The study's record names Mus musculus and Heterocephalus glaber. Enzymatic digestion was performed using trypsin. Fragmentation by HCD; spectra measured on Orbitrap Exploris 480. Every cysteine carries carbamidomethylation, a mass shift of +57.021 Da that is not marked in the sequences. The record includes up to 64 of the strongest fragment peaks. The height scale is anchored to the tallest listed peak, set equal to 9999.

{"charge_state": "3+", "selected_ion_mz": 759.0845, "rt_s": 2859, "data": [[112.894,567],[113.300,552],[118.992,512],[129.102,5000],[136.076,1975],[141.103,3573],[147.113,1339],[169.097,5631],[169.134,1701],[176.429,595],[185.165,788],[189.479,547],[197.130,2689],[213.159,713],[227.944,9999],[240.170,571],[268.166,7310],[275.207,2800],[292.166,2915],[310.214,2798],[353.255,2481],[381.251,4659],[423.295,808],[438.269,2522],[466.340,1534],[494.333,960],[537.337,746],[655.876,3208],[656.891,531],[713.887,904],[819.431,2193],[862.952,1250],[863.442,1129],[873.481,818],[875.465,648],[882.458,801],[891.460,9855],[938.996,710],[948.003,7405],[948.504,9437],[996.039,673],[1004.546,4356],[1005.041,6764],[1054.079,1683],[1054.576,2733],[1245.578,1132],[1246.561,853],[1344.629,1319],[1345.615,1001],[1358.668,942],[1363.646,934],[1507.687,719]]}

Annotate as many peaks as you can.
129.102 [y1-H2O], 136.076 [immonium Y], 141.103 [a2], 147.113 [y1], 169.097 [b2], 169.134 [PV-CO internal], 185.165 [VI-CO internal], 197.130 [PV internal], 213.159 [VI internal], 240.170 [a3], 268.166 [b3], 275.207 [y2], 292.166 [YK internal], 310.214 [PVI internal], 353.255 [a4], 381.251 [b4], 423.295 [PVIL internal], 438.269 [y3], 466.340 [a5], 494.333 [b5], 537.337 [y4], 655.876 [y10 2+], 819.431 [y13 2+], 862.952 [y14 2+], 882.458 [y15-H2O 2+], 891.460 [y15 2+], 938.996 [y16-H2O 2+], 948.003 [y16 2+], 948.504 [y16 2+ isotope], 996.039 [y17-NH3 2+], 1004.546 [y17 2+], 1005.041 [y17 2+ isotope], 1054.079 [y18 2+], 1054.576 [y18 2+ isotope]

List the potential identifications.
APVILGSPDDVREFLEVYKK
Posterior probability: 99%
Alternatives: none found

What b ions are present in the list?
b2, b3, b4 and b5.

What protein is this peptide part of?
Fructose-1,6-bisphosphatase 1 (FBP1, A0A0N8ESW0, Heterocephalus glaber), residues 315 to 334 (not unique: other genes encoding it, 1).